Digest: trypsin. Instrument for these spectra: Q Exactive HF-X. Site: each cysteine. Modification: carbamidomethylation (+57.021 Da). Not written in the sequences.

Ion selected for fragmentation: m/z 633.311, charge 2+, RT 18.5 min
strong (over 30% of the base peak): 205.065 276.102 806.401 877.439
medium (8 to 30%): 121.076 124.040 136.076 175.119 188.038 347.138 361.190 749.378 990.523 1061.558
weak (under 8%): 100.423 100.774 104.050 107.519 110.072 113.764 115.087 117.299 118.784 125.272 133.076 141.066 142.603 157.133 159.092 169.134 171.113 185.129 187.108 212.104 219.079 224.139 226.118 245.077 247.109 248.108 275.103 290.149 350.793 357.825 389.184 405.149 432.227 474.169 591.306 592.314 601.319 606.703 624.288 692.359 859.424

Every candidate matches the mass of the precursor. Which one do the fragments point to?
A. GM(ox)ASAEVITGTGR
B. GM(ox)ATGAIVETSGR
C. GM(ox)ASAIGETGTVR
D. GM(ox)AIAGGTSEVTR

Choice D, GM(ox)AIAGGTSEVTR.

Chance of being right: 0.99
Peaks accounted for: y1 (175.119), y5 (591.306), y6 (692.359), y7 (749.378), y8 (806.401), y9 (877.439), y10 (990.523), y11 (1061.558), b2 (205.065), b3 (276.102), b4 (389.184), y9-H2O (859.424), b2-CH4SO (141.066), b3-CH4SO (212.104), a3 (248.108), a4 (361.190), internal AI-CO (157.133), internal AI (185.129), internal M(ox)A (219.079)